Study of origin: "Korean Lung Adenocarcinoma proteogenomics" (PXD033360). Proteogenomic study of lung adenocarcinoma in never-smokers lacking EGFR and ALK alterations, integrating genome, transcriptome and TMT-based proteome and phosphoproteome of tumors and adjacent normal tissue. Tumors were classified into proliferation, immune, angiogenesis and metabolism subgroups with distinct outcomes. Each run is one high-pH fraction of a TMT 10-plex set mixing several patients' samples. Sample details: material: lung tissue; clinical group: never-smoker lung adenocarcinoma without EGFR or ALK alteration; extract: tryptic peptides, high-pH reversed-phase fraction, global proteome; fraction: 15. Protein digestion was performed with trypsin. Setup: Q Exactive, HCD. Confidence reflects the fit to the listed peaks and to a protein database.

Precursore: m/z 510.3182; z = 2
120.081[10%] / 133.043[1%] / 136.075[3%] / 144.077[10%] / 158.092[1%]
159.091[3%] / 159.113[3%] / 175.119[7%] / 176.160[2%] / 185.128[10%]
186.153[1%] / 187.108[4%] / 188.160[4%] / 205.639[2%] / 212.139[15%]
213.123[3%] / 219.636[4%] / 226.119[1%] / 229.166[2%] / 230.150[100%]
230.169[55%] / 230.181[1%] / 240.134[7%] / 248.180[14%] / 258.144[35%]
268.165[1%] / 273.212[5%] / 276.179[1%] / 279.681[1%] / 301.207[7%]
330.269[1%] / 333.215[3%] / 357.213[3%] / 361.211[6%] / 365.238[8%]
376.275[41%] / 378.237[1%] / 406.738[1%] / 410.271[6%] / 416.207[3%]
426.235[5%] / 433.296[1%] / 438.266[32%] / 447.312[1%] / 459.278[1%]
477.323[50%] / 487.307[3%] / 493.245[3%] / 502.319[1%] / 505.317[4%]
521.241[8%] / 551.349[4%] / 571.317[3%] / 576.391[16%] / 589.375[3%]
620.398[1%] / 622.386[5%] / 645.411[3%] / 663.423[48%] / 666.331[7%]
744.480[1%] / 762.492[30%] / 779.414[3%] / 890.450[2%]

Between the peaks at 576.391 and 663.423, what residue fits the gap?
Peak-to-peak difference 87.032; matches serine (S), residue mass 87.032.

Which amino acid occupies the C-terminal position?
Lysine (K)

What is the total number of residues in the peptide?
Residues: 8.

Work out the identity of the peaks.
376.275: y1 +K(+229.16), 576.391: y3 +SI, 663.423: y4 +S, 762.492: y5 +V, 258.144: b3 +GTV, 357.213: b4 +V, 645.411: y4-H2O, 744.480: y5-H2O, 240.134: b3-H2O, 426.235: b5-H2O, 230.150: a3, 159.113: internal-VS-CO, 187.108: internal-VS, 230.169: intact tag

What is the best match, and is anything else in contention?
GTVVSSIK(+229.16) (95%)

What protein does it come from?
Synaptopodin-2 (SYNPO2, Q9UMS6), residues 800 to 807.

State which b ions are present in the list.
b3 and b4.